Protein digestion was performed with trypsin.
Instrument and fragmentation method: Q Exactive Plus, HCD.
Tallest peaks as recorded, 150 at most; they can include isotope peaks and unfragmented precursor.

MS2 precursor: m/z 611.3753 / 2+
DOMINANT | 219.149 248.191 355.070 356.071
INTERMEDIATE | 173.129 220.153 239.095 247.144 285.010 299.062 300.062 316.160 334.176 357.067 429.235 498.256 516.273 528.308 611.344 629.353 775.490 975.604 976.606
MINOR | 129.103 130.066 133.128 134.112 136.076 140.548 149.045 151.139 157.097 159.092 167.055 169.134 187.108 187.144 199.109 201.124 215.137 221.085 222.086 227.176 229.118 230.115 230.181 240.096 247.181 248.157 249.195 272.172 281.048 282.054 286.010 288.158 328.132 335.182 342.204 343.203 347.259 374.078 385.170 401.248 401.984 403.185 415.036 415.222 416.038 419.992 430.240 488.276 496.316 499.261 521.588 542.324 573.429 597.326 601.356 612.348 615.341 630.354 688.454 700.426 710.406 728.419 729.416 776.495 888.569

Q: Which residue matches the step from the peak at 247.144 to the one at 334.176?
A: Subtraction gives 87.032, which matches the residue mass of serine (S) (87.032).

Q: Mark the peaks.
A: y1 at 151.139, y2 at 248.191, y3 at 347.259, y5 at 573.429, y6 at 688.454, y7 at 775.490, y8 at 888.569, y9 at 975.604, b2 at 247.144, b3 at 334.176, y1-H2O at 133.128, y1-NH3 at 134.112, y2-H2O at 230.181, a2 at 219.149, int(SI-CO) at 173.129, int(VS) at 187.108, int(SI) at 201.124, int(LL) at 227.176, int(DL) at 229.118, int(SIS) at 288.158, int(DLL) at 342.204, int(SISD) at 403.185, int(ISDL) at 429.235, a2 iso1 at 220.153, y2 iso1 at 249.195, b3 iso1 at 335.182, int(ISDL) iso1 at 430.240, y7 iso1 at 776.495, y9 iso1 at 976.606

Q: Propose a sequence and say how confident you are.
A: FVSISDLLVPK[Label:2H(4)] - 0.99